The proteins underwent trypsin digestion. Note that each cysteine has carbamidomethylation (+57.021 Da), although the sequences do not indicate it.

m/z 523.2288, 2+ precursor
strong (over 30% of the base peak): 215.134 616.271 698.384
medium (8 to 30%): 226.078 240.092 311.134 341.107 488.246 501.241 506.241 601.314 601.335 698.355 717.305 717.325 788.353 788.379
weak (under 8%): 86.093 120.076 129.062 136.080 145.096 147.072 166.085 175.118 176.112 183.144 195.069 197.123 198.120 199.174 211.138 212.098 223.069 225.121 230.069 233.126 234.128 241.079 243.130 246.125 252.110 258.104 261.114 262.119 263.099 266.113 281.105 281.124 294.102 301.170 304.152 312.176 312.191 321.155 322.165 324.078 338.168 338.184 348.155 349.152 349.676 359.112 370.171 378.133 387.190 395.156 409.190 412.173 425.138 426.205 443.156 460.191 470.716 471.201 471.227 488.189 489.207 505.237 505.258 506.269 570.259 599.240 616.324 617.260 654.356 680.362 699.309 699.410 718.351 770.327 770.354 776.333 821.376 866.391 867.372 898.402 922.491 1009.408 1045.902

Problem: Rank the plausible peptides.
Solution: EQATN(deam)YYR [99%]

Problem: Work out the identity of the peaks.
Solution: y1 = 175.118 | b2-18 = 240.092 | b2-17 = 241.079 | b2 = 258.104 | b3-18 = 311.134 | y2-17 = 321.155 | y2 = 338.184 | b4-18 = 412.173 | y3 = 501.241 | y4-17 = 599.240 | y4 = 616.271 | y5-18 = 699.309 | y5 = 717.325 | y6-18 = 770.354 | y6 = 788.353 | y7-18 = 898.402

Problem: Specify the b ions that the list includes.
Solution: b2.

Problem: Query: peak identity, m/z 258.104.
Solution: m/z 258.104 corresponds to b2, i.e. the first 2 residues (EQ), charge 1+.

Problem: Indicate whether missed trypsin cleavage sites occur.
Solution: No missed cleavages.